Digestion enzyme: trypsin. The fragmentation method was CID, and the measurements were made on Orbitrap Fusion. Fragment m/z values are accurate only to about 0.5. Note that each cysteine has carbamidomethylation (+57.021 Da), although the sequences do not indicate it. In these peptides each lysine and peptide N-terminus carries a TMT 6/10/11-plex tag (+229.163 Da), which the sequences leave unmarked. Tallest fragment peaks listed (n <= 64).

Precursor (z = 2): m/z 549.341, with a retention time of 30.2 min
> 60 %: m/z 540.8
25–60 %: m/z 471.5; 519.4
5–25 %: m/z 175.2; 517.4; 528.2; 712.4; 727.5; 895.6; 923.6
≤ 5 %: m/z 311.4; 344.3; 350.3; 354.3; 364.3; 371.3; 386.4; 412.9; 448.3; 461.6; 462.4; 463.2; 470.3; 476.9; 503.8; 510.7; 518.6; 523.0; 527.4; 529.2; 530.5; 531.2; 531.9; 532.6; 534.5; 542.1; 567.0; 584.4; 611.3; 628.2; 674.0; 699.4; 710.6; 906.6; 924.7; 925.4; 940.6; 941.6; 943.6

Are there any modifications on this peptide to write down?
None to report.

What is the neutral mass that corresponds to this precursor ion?
1096.667 Da = 2 × (m/z − 1.00728).

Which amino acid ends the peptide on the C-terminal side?
Arginine, symbol R.

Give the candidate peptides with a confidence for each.
RQNVPVR
Confidence: 0.98

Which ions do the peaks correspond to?
b6+ = 923.6 | y6+ = 712.4 | a6+ = 895.6 | y1+ = 175.2 | b4+ = 727.5 | b1+ = 386.4 | y4+ = 470.3 | y3+ = 371.3 | b4-NH3+ = 710.6 | y3-NH3+ = 354.3 | b6+ iso1 = 924.7